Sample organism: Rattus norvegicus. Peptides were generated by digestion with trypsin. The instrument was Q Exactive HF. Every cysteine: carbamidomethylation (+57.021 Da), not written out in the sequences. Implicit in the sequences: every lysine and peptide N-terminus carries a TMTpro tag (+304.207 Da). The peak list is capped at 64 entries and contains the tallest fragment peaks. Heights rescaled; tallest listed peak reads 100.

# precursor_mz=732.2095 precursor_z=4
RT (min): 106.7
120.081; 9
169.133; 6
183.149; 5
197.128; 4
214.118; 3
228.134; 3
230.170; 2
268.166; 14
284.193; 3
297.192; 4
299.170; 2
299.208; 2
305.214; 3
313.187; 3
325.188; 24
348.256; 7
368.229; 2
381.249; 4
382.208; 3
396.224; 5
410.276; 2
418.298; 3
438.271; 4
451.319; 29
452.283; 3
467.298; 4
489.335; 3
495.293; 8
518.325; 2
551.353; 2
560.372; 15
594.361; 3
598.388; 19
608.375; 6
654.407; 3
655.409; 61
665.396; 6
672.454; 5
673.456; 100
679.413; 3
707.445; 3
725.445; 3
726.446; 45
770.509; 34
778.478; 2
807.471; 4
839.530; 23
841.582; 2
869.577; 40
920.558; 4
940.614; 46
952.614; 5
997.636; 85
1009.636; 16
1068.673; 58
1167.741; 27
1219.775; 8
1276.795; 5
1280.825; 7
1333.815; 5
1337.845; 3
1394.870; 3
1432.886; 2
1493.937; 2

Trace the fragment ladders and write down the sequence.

Neutral precursor mass: 2924.809 Da, from m/z 732.2095 at charge 4+.

In the y series, reading runs from the C-terminus and begins at water plus a proton (19.018):
y1 451.319: +432.301 = K(+304.21)
y2 598.388: +147.069 = F
y3 655.409: +57.021 = G
y4 726.446: +71.037 = A
y5 839.530: +113.084 = L/I
y6 952.614: +113.084 = L/I
y7 1009.636: +57.022 = G
y9 1219.775: +210.139 = maybe L/I + P; order not shown
y10 1276.795: +57.020 = G
y11 1333.815: +57.020 = G
y12 1432.886: +99.071 = V
How far from the last y ion to MH+? 1492.93 = a gap, left open

Here is the b series, read from the N-terminus and starting from a proton (1.007):
b1 418.298: +417.291 = L/I with the terminal +304.21
b2 489.335: +71.037 = A
b3 560.372: +71.037 = A
b4 673.456: +113.084 = L/I
b5 770.509: +97.053 = P
b6 869.577: +99.068 = V
b7 940.614: +71.037 = A
b8 997.636: +57.022 = G
b9 1068.673: +71.037 = A
b10 1167.741: +99.068 = V
b11 1280.825: +113.084 = L/I
b12 1337.845: +57.020 = G
b13 1394.870: +57.025 = G
b14 1493.937: +99.067 = V

These steps get as far as LAALPVAGAVLGGVVGG[210.139 Da]GLLAGFK, leaving the gaps open. I and L are not distinguished.

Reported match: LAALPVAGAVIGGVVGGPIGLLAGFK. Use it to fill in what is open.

The gap of 210.139 is PI, calculated 210.137.
Its calculated mass is 2924.808 Da, and the precursor gives 2924.809.

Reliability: very strong, 99%
Fragment assignments: y1 +K 451.32, y2 +F 598.39, y3 +G 655.41, y4 +A 726.45, y5 +L 839.53, y6 +L 952.61, y7 +G 1009.64, y9 +PI 1219.78, y10 +G 1276.80, y11 +G 1333.82, y12 +V 1432.89, b1 +L 418.30, b2 +A 489.34, b3 +A 560.37, b4 +L 673.46, b5 +P 770.51, b6 +V 869.58, b7 +A 940.61, b8 +G 997.64, b9 +A 1068.67, b10 +V 1167.74, b11 +I 1280.83, b12 +G 1337.85, b13 +G 1394.87, b14 +V 1493.94, a6 841.58, internal PV-CO 169.13, internal PV 197.13, internal GGV 214.12, internal VAG 228.13, internal PVA 268.17, internal VAGA 299.17, internal GGVV 313.19, internal PVAG 325.19, internal ALPV 381.25, internal PVAGA 396.22, internal PVAGAV 495.29, F immonium 120.08, whole tag 305.21